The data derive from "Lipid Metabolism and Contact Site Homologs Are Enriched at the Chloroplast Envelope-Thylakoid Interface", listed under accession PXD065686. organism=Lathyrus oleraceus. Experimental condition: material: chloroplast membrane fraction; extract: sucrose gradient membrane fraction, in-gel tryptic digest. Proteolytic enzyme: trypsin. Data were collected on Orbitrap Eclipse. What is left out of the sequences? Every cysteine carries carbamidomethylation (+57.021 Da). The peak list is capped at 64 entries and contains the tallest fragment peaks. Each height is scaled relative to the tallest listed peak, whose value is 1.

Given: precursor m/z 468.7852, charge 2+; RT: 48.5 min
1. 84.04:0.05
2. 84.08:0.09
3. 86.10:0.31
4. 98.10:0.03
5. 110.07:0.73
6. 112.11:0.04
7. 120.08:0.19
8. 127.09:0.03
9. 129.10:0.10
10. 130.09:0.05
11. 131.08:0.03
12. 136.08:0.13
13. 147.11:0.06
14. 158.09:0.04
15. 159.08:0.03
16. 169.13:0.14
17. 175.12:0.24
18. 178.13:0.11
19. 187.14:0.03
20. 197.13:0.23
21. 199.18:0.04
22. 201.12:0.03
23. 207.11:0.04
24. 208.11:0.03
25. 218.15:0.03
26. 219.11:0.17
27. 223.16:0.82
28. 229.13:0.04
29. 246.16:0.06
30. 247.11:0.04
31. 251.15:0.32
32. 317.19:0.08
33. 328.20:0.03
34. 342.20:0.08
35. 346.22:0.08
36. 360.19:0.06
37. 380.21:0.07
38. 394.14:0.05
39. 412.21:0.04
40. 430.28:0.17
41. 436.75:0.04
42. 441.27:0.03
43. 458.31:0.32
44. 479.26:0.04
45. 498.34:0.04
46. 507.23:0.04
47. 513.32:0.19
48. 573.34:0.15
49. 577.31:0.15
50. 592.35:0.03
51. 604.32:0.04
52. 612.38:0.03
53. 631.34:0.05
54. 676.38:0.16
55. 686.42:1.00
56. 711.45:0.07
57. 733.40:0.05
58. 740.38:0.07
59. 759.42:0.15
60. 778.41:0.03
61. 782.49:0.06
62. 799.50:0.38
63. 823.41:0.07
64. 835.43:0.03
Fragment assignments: 175.12 -> y1 +R, 246.16 -> y2 +A, 458.31 -> y4 +LV, 573.34 -> y5 +D, 686.42 -> y6 +L, 799.50 -> y7 +I, 251.15 -> b2 +HI, 479.26 -> b4 +LD, 592.35 -> b5 +L, 158.09 -> y1-NH3, 229.13 -> y2-NH3, 328.20 -> y3-NH3, 346.22 -> b3-H2O, 223.16 -> a2, 342.20 -> int ILD, 441.27 -> int LDLV, 86.10 -> immonium L/I, 110.07 -> immonium H
Matches:
#1 HILDLVAR: high, 99%
Mods: none
Chemical formula: C42H73N13O11
Precursor error: +0.6 ppm
Share of listed intensity explained: 57%
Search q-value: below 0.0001
From protein: ATP-dependent zinc metalloprotease FTSH 12 (KIW84_044279, A0A9D4XHG0)